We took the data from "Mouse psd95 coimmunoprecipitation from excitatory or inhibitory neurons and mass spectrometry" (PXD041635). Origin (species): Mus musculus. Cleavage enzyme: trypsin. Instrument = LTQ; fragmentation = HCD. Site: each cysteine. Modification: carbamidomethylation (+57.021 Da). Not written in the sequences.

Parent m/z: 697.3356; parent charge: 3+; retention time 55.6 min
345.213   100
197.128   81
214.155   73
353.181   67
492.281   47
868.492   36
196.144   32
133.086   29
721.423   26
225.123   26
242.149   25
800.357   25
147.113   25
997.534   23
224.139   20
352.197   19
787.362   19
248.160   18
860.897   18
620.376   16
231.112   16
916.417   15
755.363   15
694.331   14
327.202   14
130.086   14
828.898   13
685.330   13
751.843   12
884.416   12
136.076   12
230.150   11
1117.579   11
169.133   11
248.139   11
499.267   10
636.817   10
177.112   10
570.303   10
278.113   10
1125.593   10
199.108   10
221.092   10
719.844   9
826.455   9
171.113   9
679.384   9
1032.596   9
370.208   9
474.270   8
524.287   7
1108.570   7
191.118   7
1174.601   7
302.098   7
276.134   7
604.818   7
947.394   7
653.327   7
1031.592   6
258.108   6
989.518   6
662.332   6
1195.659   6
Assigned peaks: [(147.113, "y1"), (248.160, "y2"), (345.213, "y3"), (492.281, "y4"), (620.376, "y5"), (721.423, "y6"), (868.492, "y7"), (997.534, "y8"), (499.267, "y8 2+"), (1125.593, "y9"), (636.817, "y10 2+"), (694.331, "y11 2+"), (751.843, "y12 2+"), (787.362, "y13 2+"), (860.897, "y14 2+"), (242.149, "b2"), (370.208, "b3"), (130.086, "y1-NH3"), (230.150, "y2-H2O"), (327.202, "y3-H2O"), (474.270, "y4-H2O"), (1108.570, "y9-NH3"), (604.818, "y10-CH4SO 2+"), (662.332, "y11-CH4SO 2+"), (719.844, "y12-CH4SO 2+"), (755.363, "y13-CH4SO 2+"), (828.898, "y14-CH4SO 2+"), (916.417, "y15-NH3 2+"), (224.139, "b2-H2O"), (225.123, "b2-NH3"), (352.197, "b3-H2O"), (353.181, "b3-NH3"), (570.303, "b5-H2O"), (685.330, "b6-H2O"), (800.357, "b7-H2O"), (947.394, "b8-H2O"), (214.155, "a2"), (171.113, "int. PT-CO"), (199.108, "int. PT"), (248.139, "int. QF-CO"), (258.108, "int. QE"), (276.134, "int. QF"), (302.098, "int. ADD"), (524.287, "int. FTKF")]
Peptide: QIQFADDM(+15.99)QEFTKFPTK, almost certain, 99%
Modifications: oxidation on M8
Elemental formula: C94H140N22O30S
Error: +1.1 ppm
Intensity explained: 74%
Protein match: S-adenosylhomocysteine hydrolase-like protein 1 (Ahcyl1, Q80SW1)
Organism: Mus musculus
Precursor neutral mass: 2088.985 Da
Order not shown by the fragments: Q1-I2